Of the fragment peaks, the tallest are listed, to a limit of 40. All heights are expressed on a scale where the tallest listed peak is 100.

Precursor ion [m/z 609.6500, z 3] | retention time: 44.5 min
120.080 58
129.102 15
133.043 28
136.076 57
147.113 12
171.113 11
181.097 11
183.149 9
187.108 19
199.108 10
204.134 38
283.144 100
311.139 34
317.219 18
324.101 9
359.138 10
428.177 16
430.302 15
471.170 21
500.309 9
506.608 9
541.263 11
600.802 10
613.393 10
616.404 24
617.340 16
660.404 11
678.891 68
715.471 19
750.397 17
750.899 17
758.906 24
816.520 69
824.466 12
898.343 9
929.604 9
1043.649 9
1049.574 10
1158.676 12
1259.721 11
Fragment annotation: 147.113: y1+ | 204.134: y2+ | 317.219: y3+ | 430.302: y4+ | 616.404: y5+ | 715.471: y6+ | 816.520: y7+ | 929.604: y8+ | 1043.649: y9+ | 1158.676: y10+ | 1259.721: y11+ | 678.891: y12++ | 758.906: y13++ | 311.139: b2+ | 471.170: b3+ | 898.343: b7+ | 129.102: y1-H2O+ | 187.108: y2-NH3+ | 750.397: y13-NH3++ | 283.144: a2+ | 171.113: internal IG | 181.097: internal PT-H2O | 199.108: internal PT | 324.101: internal YC(+57.02) | 359.138: internal C(+57.02)PT | 428.177: internal PTDN | 500.309: internal ITVK(+58.01) | 541.263: internal PTDNI | 120.080: imm. F | 133.043: imm. C(cam) | 136.076: imm. Y | 750.899: y13-NH3++ M+1
ID: FYC(+57.02)PTDNITVK(+58.01)LIGK
ID confidence: 75%

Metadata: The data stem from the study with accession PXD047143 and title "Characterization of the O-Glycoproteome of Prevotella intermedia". Organism: Prevotella intermedia ATCC 25611 = DSM 20706. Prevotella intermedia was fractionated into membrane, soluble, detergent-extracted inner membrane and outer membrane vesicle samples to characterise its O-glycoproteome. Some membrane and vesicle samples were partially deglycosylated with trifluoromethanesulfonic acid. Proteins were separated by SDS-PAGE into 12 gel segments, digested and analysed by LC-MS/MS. The sample: strain: ATCC 25611. Digestion: trypsin. Instrument | Orbitrap Fusion Lumos.